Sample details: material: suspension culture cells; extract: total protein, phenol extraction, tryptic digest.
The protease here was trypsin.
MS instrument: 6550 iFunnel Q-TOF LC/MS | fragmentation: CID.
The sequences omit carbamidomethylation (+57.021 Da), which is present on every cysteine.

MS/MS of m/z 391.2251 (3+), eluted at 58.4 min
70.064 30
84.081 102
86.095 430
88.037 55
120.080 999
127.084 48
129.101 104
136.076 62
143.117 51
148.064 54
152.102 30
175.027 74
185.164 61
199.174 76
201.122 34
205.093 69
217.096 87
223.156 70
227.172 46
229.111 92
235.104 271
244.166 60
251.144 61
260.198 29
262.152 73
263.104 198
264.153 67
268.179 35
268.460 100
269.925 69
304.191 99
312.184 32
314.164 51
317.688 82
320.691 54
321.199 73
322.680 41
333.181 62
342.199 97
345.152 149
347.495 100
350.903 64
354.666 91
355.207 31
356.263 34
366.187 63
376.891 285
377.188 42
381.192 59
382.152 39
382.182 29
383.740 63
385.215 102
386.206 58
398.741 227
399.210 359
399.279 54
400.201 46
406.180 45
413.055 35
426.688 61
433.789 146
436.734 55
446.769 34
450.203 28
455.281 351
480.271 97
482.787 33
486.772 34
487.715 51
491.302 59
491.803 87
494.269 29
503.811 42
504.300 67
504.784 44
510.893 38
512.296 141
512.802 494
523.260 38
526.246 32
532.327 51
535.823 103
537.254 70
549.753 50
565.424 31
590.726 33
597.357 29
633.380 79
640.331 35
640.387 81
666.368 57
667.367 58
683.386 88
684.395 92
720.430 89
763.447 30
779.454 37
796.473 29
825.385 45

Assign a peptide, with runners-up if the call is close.
FDILK(carb)IHSR [90%]

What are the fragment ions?
y2 262.15, y3 399.21, y4 512.30, y5 683.39, y5(2+) 342.20, y6 796.47, y6(2+) 398.74, y7(2+) 455.28, y8(2+) 512.80, b2 263.10, y3-H2O 381.19, y3-NH3 382.18, y5-NH3 666.37, y6-NH3 779.45, y7-NH3(2+) 446.77, a2 235.10, precursor-H2O(3+) 385.22, imm. L/I 86.10, imm. F 120.08

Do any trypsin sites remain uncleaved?
No, none.